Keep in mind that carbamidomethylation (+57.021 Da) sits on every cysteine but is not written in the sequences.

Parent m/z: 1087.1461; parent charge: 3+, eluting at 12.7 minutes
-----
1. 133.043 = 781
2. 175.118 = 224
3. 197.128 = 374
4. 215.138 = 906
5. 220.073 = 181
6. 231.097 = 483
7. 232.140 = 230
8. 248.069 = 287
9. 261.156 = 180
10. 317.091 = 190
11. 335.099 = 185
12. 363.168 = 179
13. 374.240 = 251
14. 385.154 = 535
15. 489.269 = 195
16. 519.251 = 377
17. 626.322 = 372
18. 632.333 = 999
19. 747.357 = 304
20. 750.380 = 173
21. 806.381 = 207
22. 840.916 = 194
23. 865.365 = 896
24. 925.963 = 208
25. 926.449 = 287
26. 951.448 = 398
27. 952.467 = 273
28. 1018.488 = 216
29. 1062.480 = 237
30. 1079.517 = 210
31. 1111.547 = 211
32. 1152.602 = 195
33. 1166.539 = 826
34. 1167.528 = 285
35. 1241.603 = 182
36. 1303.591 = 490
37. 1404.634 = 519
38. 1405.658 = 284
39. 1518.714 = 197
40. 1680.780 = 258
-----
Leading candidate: EICSSDSGSDWGQGIYLTHSQGFDIASEGR
Confidence: fairly confident
Precursor error: +0.1 ppm
Matched intensity: 65%
Bonds covered: 14 of 29
Measured neutral mass: 3258.416 Da
Order not fixed by the main ion series: E1-D10, G12-Q13, G14-I15, Y16-L17, G22-F23, A26-E28
Interpreted peaks: 175.118: y1 +R, 232.140: y2 +G, 519.251: y5 +ASE, 632.333: y6 +I, 747.357: y7 +D, 951.448: y9 +GF, 1079.517: y10 +Q, 1166.539: y11 +S, 1303.591: y12 +H, 1404.634: y13 +T, 1680.780: y15 +YL, 840.916: y15(2+), 925.963: y17(2+) +GI, 1018.488: y19(2+) +GQ, 1111.547: y20(2+) +W, 1062.480: y10-NH3, 750.380: y14-H2O(2+), 385.154: b3-H2O, 215.138: a2, 220.073: internal-CS-CO, 248.069: internal-CS, 317.091: internal-CSS-H2O, 335.099: internal-CSS, 133.043: imm C(cam)

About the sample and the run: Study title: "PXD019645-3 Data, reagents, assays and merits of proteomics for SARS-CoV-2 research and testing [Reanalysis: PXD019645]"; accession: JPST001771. Recorded for this sample: material: cells. enzyme=trypsin. Measured on Orbitrap Fusion Lumos.